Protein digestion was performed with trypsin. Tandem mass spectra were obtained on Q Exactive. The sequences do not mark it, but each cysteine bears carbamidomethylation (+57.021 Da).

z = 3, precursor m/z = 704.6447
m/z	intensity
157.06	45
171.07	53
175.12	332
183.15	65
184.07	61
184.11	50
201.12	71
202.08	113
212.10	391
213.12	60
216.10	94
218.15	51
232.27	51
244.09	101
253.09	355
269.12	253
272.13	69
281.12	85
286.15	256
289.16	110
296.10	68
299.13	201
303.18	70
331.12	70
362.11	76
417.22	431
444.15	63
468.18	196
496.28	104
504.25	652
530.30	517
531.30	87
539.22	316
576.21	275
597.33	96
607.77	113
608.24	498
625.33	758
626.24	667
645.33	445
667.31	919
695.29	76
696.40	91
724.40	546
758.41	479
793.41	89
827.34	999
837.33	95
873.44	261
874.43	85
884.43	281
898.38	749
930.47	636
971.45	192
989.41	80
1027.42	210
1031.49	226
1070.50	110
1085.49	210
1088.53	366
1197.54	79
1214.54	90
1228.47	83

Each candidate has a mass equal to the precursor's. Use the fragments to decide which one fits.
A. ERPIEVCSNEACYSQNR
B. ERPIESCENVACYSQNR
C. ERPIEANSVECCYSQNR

A; ERPIEVCSNEACYSQNR. The b and y ion matches total 17 for A, 12 for B and 10 for C.

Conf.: 99%
Annotation:
- y1, 175.12
- int(SN-H2O), 184.07
- int(SN), 202.08
- int(SQ), 216.10
- int(NE), 244.09
- b2-NH3, 269.12
- y2-NH3, 272.13
- b2, 286.15
- y2, 289.16
- int(SNE), 331.12
- int(CSN), 362.11
- y3, 417.22
- b4, 496.28
- y4, 504.25
- a5, 597.33
- b10^2, 607.77
- b5, 625.33
- y5, 667.31
- a6, 696.40
- b6, 724.40
- y6, 827.34
- b7, 884.43
- y7, 898.38
- b8, 971.45
- y8, 1027.42
- b9, 1085.49
- b10, 1214.54
Likely interfering peptide: HDSQASPNSTGTGDLDLNQR, 3+, precursor 704.99. Ions: b2 253.09, y2 303.18, b4 468.18, y4 530.30, b5 539.22, b6 626.24, y5 645.33, y6 758.41, y7 873.44, y10 1088.53